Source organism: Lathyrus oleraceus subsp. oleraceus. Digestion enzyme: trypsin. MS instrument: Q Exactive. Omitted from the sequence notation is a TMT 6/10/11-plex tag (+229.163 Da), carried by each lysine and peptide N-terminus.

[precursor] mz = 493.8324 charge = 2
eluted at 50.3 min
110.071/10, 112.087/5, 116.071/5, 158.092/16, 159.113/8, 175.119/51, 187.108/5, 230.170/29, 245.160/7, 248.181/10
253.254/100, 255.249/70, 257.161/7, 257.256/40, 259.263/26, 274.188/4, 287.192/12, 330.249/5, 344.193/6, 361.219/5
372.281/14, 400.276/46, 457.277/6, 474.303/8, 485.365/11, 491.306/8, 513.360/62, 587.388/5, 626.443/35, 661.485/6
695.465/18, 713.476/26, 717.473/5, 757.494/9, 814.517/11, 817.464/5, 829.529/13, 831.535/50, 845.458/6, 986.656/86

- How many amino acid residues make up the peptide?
  Residues: 7.

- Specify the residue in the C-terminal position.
  Arginine, R.

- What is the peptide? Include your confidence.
  GLILSVR (99%)

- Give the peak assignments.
  986.656 [precursor+], 513.360 [b3+], 175.119 [y1+], 400.276 [b2+], 626.443 [b4+], 230.170 [whole tag], 713.476 [b5+], 695.465 [b5-H2O+], 158.092 [y1-NH3+], 372.281 [a2+], 287.192 [b1+], 485.365 [a3+], 474.303 [y4+], 257.161 [y2-NH3+], 344.193 [y3-NH3+], 457.277 [y4-NH3+], 587.388 [y5+], 112.087 [imm. R-NH3], 361.219 [y3+], 274.188 [y2+]